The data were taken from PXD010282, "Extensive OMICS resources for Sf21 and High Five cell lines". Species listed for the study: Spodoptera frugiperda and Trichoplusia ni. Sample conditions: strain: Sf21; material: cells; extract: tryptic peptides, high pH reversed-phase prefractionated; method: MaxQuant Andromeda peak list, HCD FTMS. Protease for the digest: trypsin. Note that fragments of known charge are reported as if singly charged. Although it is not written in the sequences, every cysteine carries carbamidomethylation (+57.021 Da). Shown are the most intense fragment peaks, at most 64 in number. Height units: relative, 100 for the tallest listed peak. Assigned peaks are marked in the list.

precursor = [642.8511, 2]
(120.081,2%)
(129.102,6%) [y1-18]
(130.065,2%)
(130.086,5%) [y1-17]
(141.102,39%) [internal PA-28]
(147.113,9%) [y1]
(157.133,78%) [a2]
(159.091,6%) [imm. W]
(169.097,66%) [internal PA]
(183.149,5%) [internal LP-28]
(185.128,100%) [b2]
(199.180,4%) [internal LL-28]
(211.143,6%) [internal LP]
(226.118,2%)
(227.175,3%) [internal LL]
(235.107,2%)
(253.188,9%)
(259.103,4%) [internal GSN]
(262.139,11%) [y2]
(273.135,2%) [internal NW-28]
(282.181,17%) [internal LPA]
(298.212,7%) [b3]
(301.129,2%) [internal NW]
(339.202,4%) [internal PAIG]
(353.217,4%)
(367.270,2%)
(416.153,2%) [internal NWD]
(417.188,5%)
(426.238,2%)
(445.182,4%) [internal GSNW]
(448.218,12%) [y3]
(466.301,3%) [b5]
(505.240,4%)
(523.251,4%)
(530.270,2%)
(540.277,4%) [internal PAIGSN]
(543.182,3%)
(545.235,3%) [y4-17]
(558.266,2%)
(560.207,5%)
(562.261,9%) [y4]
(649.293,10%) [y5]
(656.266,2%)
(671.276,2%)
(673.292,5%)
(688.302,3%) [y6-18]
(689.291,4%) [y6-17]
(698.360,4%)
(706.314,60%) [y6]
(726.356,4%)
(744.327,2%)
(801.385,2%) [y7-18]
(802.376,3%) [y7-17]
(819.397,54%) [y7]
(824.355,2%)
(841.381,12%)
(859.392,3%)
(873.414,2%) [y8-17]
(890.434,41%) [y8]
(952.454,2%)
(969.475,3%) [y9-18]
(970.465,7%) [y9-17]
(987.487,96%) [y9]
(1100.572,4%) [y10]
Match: ALLPAIGSNWDK
Assignment confidence: 99%
Close rivals: -
Formula: C59H93N15O17; Precursor error: +0.2 ppm; Bond coverage: 10 of 11; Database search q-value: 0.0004